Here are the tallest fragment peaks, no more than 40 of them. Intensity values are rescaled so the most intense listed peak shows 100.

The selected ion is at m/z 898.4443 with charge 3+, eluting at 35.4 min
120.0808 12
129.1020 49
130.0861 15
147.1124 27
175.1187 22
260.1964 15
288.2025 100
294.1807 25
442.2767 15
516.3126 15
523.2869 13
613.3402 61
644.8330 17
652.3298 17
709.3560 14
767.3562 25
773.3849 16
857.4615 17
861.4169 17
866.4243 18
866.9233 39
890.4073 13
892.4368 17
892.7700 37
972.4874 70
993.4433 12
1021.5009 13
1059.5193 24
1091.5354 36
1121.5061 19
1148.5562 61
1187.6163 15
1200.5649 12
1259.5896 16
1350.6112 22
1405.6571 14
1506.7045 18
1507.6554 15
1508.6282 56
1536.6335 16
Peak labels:
mz,ion
147.1124,y1 +K
294.1807,y2 +F
523.2869,y4 +TQ
652.3298,y5 +E
767.3562,y6 +D
866.4243,y7 +V
1091.5354,y9 +PQ
1148.5562,y10 +G
1405.6571,y12 +EQ
1506.7045,y13 +T
861.4169,y15^2 +SK
442.2767,b4
613.3402,b6 +GN
857.4615,b8 +PF
972.4874,b9 +D
1059.5193,b10 +S
1187.6163,b11 +K
644.8330,b12^2 +T
709.3560,b13^2 +E
773.3849,b14^2 +Q
1021.5009,b19^2
1200.5649,b22^2 +ETQ
129.1020,y1-H2O
130.0861,y1-NH3
1259.5896,y11-NH3
892.4368,p-H2O^3
892.7700,p-NH3^3
120.0808,imm. F
Possible identities:
  SRVVGNPFDSKTEQGPQVDETQFK (prob. 99%)
Molecular formula: C116H181N33O41 | Explained intensity: 67% | Bond coverage: 16 of 23 | Precursor neutral mass: 2692.311 Da | Stretches of unproven order: S1-V4, G5-N6, P7-F8, P16-Q17, T21-Q22

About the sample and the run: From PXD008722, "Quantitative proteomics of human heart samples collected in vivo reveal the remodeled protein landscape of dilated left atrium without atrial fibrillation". Material from Homo sapiens was analysed. Recorded for this sample: material: right atrium biopsy; clinical group: mitral valve regurgitation; fraction: 11. The proteins underwent trypsin digestion. Fragmentation by HCD; spectra measured on Q Exactive.